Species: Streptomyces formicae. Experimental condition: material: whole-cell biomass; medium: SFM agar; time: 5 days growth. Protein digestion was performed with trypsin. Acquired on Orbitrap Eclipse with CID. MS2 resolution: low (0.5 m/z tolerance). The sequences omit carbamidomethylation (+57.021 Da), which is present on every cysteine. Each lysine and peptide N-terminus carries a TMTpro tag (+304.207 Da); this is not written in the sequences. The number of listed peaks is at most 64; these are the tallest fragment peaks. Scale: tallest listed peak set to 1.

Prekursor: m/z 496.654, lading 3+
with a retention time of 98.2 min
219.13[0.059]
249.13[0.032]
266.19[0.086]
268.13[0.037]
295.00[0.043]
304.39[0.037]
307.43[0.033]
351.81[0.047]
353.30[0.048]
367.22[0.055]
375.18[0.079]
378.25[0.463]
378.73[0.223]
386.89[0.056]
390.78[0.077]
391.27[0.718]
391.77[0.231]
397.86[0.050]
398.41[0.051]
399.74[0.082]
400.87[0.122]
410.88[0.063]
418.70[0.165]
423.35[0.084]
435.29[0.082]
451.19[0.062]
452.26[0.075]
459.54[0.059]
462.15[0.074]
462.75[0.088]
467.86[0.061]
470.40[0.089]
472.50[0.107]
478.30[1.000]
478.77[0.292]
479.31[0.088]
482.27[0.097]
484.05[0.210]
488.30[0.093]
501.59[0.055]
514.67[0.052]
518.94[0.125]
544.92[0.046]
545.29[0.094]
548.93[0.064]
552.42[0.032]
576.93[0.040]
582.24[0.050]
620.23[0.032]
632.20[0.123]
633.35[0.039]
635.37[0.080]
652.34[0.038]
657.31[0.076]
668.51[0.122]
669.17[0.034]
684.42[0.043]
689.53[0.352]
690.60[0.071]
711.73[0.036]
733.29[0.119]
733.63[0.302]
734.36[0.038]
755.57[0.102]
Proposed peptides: {"LTLTPLGLISR": "99%"}
Formula: C62[13C]7H123N15[15N]2O18
Theoretical neutral mass: 1486.9408 Da
Share of listed intensity explained: 18%
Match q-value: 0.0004
Source protein: Anhydro-N-acetylmuramic acid kinase (anmK, A0A291QKE1)
Taxon: Streptomyces formicae
Fragment ions: y3 at 375.18, y7(2+) at 378.25, b6(2+) at 472.50, y4 at 488.30, y5 at 545.29, b3 at 632.20, b3 M+1 at 633.35, b4 at 733.63, y7 at 755.57